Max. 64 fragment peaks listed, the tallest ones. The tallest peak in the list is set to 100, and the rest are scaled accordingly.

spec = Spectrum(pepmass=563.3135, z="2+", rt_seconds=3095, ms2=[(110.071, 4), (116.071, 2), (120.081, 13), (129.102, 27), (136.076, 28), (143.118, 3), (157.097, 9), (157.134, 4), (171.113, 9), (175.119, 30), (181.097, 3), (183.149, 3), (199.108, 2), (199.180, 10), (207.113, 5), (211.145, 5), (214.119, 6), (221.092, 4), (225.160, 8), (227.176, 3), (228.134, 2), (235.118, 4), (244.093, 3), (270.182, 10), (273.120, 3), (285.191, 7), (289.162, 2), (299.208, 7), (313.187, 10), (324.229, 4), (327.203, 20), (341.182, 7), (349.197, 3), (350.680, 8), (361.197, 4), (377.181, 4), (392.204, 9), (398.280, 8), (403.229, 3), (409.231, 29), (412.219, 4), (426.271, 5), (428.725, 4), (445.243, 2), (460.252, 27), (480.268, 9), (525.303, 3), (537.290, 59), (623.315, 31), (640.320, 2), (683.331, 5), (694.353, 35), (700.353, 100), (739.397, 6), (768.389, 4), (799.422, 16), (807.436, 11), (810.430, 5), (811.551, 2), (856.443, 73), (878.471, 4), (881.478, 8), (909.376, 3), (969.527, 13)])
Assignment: GVIGVYGAPHR (prob. 99%)
Chemical formula: C51H80N16O13
Bond coverage: 8 of 10
Source protein: Doublecortin domain-containing protein 2B (DCDC2B, A2VCK2)
Protein's organism: Homo sapiens
Order not fixed by the main ion series: G1-V2, P9-H10
Fragment annotation: 700.353 y6+, 856.443 y8+, 537.290 y5+, 175.119 y1+, 409.231 y3+, 136.076 imm(Y), 129.102 a2+, 327.203 b4+, 799.422 y7+, 969.527 y9+, 270.182 b3+, 157.097 b2+, 392.204 y3-NH3+, 171.113 internal IG, 480.268 y4+, 350.680 y6++, 398.280 a5+, 299.208 a4+, 683.331 y6-NH3+, 426.271 b5+, 428.725 y8++, 110.071 imm(H), 235.118 internal PH, 377.181 internal GVYG, 221.092 internal YG, 143.118 internal IG-CO

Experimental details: The sample was taken from Homo sapiens. Fragmentation was done with HCD.